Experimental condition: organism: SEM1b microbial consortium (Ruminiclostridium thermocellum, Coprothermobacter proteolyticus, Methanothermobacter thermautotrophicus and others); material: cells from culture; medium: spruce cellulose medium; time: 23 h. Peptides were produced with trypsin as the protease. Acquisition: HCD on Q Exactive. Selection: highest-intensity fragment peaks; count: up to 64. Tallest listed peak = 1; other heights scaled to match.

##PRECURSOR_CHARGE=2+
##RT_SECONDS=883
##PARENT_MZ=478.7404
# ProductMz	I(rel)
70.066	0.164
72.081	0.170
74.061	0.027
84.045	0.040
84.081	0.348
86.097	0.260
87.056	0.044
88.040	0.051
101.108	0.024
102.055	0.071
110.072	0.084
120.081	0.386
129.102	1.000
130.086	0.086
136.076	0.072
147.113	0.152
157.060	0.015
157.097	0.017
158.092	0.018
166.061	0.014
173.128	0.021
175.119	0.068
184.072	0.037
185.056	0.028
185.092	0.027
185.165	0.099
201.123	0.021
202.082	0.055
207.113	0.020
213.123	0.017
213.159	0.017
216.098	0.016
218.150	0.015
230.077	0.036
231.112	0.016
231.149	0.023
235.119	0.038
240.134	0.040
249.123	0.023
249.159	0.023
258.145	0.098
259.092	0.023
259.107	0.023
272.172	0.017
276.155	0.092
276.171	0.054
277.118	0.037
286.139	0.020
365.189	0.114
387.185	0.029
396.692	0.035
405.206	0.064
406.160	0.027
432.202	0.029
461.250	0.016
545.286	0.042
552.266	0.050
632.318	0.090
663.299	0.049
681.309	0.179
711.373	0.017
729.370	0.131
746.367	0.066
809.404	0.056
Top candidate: FKEFEEK [0.99]
Elemental formula: C45H65N9O14
Calculated monoisotopic mass: 955.4651 Da
Precursor error: +1.2 ppm
Share of listed intensity explained: 55%
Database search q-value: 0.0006
Protein's organism: Acetivibrio thermocellus
Order not shown by the fragments: F4-E5
Assigned peaks:
84.045 → immonium E-18
84.081 → immonium K-17
101.108 → immonium K
102.055 → immonium E
120.081 → immonium F
129.102 → y1-18
130.086 → y1-17
147.113 → y1
258.145 → y2-18
276.155 → y2
276.171 → b2
387.185 → y3-18
396.692 → y6-17^2
406.160 → internal EFE
552.266 → y4
663.299 → y5-18
681.309 → y5
809.404 → y6